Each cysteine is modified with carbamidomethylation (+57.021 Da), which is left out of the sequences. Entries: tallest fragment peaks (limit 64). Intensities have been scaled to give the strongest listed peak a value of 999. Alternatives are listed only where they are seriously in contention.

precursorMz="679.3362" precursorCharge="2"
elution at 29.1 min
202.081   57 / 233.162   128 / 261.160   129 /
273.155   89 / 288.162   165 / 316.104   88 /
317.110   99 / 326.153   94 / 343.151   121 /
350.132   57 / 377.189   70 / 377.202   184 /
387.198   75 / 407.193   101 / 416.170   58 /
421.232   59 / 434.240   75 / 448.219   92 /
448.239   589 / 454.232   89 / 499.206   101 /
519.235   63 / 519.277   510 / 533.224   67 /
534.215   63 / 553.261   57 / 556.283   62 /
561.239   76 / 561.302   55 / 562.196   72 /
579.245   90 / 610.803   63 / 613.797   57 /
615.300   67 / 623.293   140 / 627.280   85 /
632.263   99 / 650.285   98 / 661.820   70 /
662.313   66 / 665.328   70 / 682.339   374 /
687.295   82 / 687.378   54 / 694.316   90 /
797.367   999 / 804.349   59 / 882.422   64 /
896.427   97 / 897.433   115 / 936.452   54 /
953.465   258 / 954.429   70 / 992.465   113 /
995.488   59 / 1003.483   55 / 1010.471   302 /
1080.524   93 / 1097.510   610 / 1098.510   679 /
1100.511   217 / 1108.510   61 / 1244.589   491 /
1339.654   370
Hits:
  IFSGGVDYAATEK: 99%
Calculated mass: 1356.6561 Da
Bond coverage: 10 of 12
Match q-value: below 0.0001
Organism: Caulobacter vibrioides
Order taken from the database: T11-K13
Fragment annotation: 377.202 = y3, 448.239 = y4, 519.277 = y5, 682.339 = y6, 797.367 = y7, 896.427 = y8, 953.465 = y9, 1010.471 = y10, 1097.510 = y11, 1244.589 = y12, 261.160 = b2, 561.302 = b6, 992.465 = y10-H2O, 387.198 = b4-H2O, 233.162 = a2, 202.081 = SGG internal, 350.132 = DYA internal, 407.193 = YAAT internal, 1098.510 = y11 iso1

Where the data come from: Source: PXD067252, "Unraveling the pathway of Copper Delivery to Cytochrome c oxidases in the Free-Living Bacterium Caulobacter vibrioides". The sample was taken from Caulobacter vibrioides NA1000. Sample details: strain: NA1000; material: whole cells. The proteins were cleaved with trypsin. The spectra were recorded on timsTOF Pro.